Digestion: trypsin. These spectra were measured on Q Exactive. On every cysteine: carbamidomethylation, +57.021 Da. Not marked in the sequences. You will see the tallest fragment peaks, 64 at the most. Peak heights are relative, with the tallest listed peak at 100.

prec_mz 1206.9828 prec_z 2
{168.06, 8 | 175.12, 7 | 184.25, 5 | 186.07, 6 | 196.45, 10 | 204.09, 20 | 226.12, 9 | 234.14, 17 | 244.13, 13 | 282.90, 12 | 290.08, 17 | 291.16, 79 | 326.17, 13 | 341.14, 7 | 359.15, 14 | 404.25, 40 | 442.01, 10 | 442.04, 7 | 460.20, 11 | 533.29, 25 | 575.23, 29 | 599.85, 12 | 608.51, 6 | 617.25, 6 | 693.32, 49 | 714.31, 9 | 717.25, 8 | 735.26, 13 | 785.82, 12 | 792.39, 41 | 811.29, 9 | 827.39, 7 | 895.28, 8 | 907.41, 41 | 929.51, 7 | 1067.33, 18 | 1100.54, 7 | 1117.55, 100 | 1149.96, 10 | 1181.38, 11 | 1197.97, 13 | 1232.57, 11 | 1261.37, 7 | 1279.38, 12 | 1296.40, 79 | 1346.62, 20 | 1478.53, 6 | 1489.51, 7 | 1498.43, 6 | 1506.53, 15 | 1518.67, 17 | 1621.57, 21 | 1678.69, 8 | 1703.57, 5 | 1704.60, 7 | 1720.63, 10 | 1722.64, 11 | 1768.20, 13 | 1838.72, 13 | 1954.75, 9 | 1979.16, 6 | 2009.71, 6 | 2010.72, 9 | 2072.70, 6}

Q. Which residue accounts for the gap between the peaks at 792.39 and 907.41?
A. The residue matching the gap of 115.02 is aspartate (D), residue mass 115.03.

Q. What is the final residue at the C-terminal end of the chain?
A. Lysine, i.e. K.

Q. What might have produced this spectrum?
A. DKDTDCCGDNDPIDVCEIGSK
Est. probability: 99%

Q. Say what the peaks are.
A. 226.12: b2-H2O, 234.14: y2, 244.13: b2, 290.08: int(CE), 291.16: y3, 326.17: int(DPI), 341.14: b3-H2O, 359.15: b3, 404.25: y4, 460.20: b4, 533.29: y5, 575.23: b5, 693.32: y6, 714.31: int(PIDVCE), 717.25: b6-H2O, 735.26: b6, 792.39: y7, 811.29: b14²⁺, 895.28: b7, 907.41: y8, 1067.33: b9, 1117.55: y10, 1181.38: b10, 1197.97: prec-H2O²⁺, 1232.57: y11, 1279.38: b11-NH3, 1296.40: b11, 1346.62: y12, 1478.53: a13, 1489.51: b13-NH3, 1506.53: b13, 1518.67: y14, 1621.57: b14, 1678.69: y15, 1720.63: b15, 1838.72: y16, 2009.71: b17, 2010.72: b17 isotope